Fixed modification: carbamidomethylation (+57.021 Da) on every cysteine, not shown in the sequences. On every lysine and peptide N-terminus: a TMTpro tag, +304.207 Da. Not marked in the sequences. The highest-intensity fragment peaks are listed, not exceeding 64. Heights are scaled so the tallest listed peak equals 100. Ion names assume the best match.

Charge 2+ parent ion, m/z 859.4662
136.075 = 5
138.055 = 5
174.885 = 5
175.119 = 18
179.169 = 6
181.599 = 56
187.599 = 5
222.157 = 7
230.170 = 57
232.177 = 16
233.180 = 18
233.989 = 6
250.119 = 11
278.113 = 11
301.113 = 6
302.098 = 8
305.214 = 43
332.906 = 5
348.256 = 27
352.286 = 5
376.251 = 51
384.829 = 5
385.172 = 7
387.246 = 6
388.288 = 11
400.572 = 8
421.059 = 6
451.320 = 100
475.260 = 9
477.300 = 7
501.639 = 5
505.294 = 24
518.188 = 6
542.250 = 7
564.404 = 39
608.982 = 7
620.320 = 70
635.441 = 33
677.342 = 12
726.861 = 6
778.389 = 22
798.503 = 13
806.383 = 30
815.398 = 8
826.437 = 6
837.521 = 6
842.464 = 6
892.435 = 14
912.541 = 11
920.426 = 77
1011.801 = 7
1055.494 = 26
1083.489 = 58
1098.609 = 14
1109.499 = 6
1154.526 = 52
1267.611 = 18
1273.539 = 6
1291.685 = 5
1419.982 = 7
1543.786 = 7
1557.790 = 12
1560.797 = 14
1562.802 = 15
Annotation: 136.075 imm(Y) | 250.119 int. NY-CO | 278.113 int. NY | 301.113 int. GEN | 302.098 int. EDG | 305.214 tag ion | 348.256 a1 | 376.251 b1 | 451.320 y1 | 477.300 a2 | 505.294 b2 | 564.404 y2 | 620.320 b3 | 635.441 y3 | 677.342 b4 | 778.389 a5 | 798.503 y4 | 806.383 b5 | 892.435 a6 | 912.541 y5 | 920.426 b6 | 1055.494 a7 | 1083.489 b7 | 1098.609 y7 | 1154.526 b8 | 1267.611 b9
Interpretation: AEDGENYAIK
Match confidence: 0.99
Modifications: only the fixed ones
Molecular formula: C63[13C]14H122N14[15N]4O25
Precursor mass error: -0.1 ppm
Explained intensity: 66%
Backbone bonds with an ion: 9 of 9
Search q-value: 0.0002
Protein match: Tubulin-specific chaperone A (Tbca, P48428)

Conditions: The analysed material came from Mus musculus. Enzyme used for proteolysis: trypsin. Fragment spectra were generated by HCD and measured on Orbitrap Eclipse.